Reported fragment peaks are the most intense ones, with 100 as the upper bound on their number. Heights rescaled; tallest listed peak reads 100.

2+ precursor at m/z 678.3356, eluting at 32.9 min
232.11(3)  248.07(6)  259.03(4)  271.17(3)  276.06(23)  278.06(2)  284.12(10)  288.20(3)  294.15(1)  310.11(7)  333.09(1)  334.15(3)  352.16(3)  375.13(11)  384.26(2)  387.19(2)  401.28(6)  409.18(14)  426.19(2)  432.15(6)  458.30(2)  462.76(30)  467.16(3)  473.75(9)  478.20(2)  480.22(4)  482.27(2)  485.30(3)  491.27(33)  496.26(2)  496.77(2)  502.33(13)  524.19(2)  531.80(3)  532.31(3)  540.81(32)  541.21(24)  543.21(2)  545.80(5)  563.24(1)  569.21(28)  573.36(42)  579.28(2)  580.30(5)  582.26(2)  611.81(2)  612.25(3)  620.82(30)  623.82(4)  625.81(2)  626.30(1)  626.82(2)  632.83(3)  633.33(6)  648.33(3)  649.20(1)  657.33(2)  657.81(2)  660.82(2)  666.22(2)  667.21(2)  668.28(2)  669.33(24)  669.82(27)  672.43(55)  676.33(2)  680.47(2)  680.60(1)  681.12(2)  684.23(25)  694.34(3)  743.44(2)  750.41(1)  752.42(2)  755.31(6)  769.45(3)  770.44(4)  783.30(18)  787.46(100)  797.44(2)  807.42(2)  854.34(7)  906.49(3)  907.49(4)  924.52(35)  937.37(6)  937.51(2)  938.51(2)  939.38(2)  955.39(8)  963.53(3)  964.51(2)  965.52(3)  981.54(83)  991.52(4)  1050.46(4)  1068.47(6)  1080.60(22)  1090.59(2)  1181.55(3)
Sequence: DC[+57.0215]VGHDVATLLR, probability 99%
Elemental formula: C56H94N18O19S; Monoisotopic mass: 1354.6663 Da; Share of listed intensity explained: 84%; Backbone bonds with an ion: 11 of 11; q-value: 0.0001; Measured neutral mass: 1354.657 Da; Cleavage: one end was not made by the enzyme; Order taken from the database: none
Fragment annotation: 248.07 -> a2, 271.17 -> y2-NH3, 276.06 -> b2, 288.20 -> y2, 294.15 -> int. VGH, 310.11 -> int. GHD, 352.16 -> int. HDV, 375.13 -> b3, 384.26 -> y3-NH3, 387.19 -> int. DVAT, 401.28 -> y3, 409.18 -> int. VGHD, 432.15 -> b4, 462.76 -> y8++, 478.20 -> b9++, 482.27 -> y9-H2O++, 485.30 -> y4-NH3, 491.27 -> y9++, 502.33 -> y4, 531.80 -> y10-H2O++, 532.31 -> y10-H2O++ iso1, 540.81 -> y10++, 541.21 -> a5, 569.21 -> b5, 573.36 -> y5, 611.81 -> y11-H2O++, 620.82 -> y11++, 666.22 -> b6-H2O, 669.33 -> parent-H2O++, 669.82 -> parent-NH3++, 672.43 -> y6, 684.23 -> b6, 755.31 -> a7, 769.45 -> y7-H2O, 783.30 -> b7, 787.46 -> y7, 854.34 -> b8, 907.49 -> y8-NH3, 924.52 -> y8, 937.37 -> b9-H2O, 955.39 -> b9, 963.53 -> y9-H2O, 964.51 -> y9-NH3, 981.54 -> y9, 1050.46 -> b10-H2O, 1068.47 -> b10, 1080.60 -> y10, 1181.55 -> b11

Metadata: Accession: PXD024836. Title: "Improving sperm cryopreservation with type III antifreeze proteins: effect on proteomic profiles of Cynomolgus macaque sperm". Experimental condition: organism: Macaca fascicularis; material: sperm. Peptides were produced with trypsin as the protease. The mass spectrometer was timsTOF Pro.